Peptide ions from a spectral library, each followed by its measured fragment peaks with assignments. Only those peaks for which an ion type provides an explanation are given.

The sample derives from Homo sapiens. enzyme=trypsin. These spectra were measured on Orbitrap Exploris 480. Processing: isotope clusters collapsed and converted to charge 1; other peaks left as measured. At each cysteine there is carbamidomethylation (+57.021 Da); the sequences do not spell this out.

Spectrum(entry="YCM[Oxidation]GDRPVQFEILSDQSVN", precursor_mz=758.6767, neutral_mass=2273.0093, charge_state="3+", mzs=[215.103, 232.129, 313.114, 324.102, 331.126, 390.203, 400.146, 405.178, 418.159, 635.769, 691.785, 700.292, 756.834, 799.285, 813.378, 813.878, 995.406, 1123.459, 1270.543, 1335.577, 1399.573, 1512.661, 1625.753, 1626.756], intensities=[68, 189, 138, 129, 95, 54, 180, 54, 52, 185, 55, 999, 453, 49, 74, 84, 141, 129, 61, 58, 268, 164, 79, 99], ion=["y2-NH3", "y2", "internal-SDQ-H2O", "b2", "internal-SDQ", "internal-FEI", "b6²⁺", "internal-QFE", "internal-SDQS", "b10²⁺", "b11-NH3²⁺", "b11²⁺", "b12²⁺", "b6", "b13²⁺", "b13²⁺ iso1", "b8", "b9", "b10", "b11-CH4SO", "b11", "b12", "b13", "b13 iso1"])
Reliability: very high, 99%

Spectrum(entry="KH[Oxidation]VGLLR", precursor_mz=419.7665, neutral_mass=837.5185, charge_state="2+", mzs=[143.118, 158.093, 171.113, 175.119, 225.135, 253.129, 265.129, 271.176, 282.156, 288.203, 355.719, 363.213, 381.225, 410.763, 411.254, 458.309, 557.377, 710.430], intensities=[61, 99, 28, 472, 188, 132, 55, 35, 147, 40, 879, 28, 67, 59, 169, 656, 999, 584], ion=["internal-GL-CO", "y1-NH3", "internal-GL", "y1", "internal-H[Oxidation]V-CO", "internal-H[Oxidation]V", "b2-NH3", "y2-NH3", "b2", "y2", "y6²⁺", "b3-H2O", "b3", "precursor-H2O²⁺", "precursor-NH3²⁺", "y4", "y5", "y6"])
Reliability: high, 90%

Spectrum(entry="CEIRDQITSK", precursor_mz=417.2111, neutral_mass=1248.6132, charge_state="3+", mzs=[130.086, 133.043, 147.113, 216.134, 234.145, 262.086, 290.080, 335.193, 385.219, 399.236, 401.679, 411.208, 424.235, 448.277, 472.264, 480.777, 513.279, 536.294, 545.298, 559.309, 657.269, 674.286, 785.323, 802.352], intensities=[630, 557, 999, 186, 567, 345, 154, 484, 75, 160, 93, 202, 250, 89, 77, 814, 188, 166, 446, 78, 81, 155, 177, 230], ion=["y1-NH3", "a1", "y1", "y2-H2O", "y2", "a2", "b2", "y3", "internal-IRD", "internal-EIR", "b6²⁺", "precursor-H2O³⁺", "y7²⁺", "y4", "y8-NH3²⁺", "y8²⁺", "internal-IRDQ", "y9-H2O²⁺", "y9²⁺", "y5-NH3", "b5-NH3", "b5", "b6-NH3", "b6"])
Reliability: very high, 99%

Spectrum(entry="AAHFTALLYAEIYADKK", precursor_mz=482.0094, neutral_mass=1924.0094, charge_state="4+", mzs=[155.082, 157.134, 173.092, 185.129, 199.181, 201.087, 207.113, 209.104, 215.139, 227.175, 235.107, 243.134, 244.129, 249.160, 255.627, 257.140, 257.197, 262.130, 275.208, 277.155, 280.140, 285.135, 291.145, 312.671, 314.170, 315.167, 348.192, 350.135, 364.150, 367.526, 368.170, 369.214, 386.181, 390.235, 424.728, 427.209, 433.735, 443.262, 457.220, 461.272, 463.219, 469.253, 477.233, 510.246, 528.256, 550.785, 571.299, 581.283, 599.293, 606.324, 607.326, 624.335, 684.383, 694.367, 712.378, 737.419, 825.464, 848.451, 866.462, 937.498, 1100.560], intensities=[67, 48, 125, 43, 174, 297, 750, 52, 169, 68, 619, 87, 186, 568, 33, 30, 55, 60, 594, 330, 388, 81, 48, 47, 113, 74, 45, 99, 306, 44, 44, 49, 42, 186, 110, 182, 50, 34, 96, 319, 38, 248, 129, 255, 314, 599, 106, 510, 999, 30, 253, 683, 127, 81, 794, 471, 164, 61, 544, 622, 143], ion=["internal-TA-H2O", "internal-AL-CO", "internal-TA", "internal-AL", "internal-LL-CO", "internal-AE", "internal-YA-CO", "internal-AH", "internal-EI-CO", "internal-LL", "internal-YA", "internal-EI", "internal-DK", "internal-LY-CO", "b5-H2O²⁺", "internal-HF-CO", "y2-H2O", "b3-H2O", "y2", "internal-LY", "b3", "internal-HF", "b6-H2O²⁺", "y5²⁺", "internal-AEI", "internal-ADK", "internal-LYA", "internal-YAD", "internal-YAE", "y9³⁺", "internal-HFT-H2O", "y6²⁺", "internal-HFT", "y3", "y7-H2O²⁺", "b4", "y7²⁺", "y4-H2O", "internal-AHFT", "y4", "internal-IYAD", "y8²⁺", "internal-LYAE", "b5-H2O", "b5", "y9²⁺", "a6", "b6-H2O", "b6", "y5-H2O", "y10²⁺", "y5", "a7", "b7-H2O", "b7", "y6", "b8", "y7-H2O", "y7", "y8", "y9"])
Reliability: very high, 99%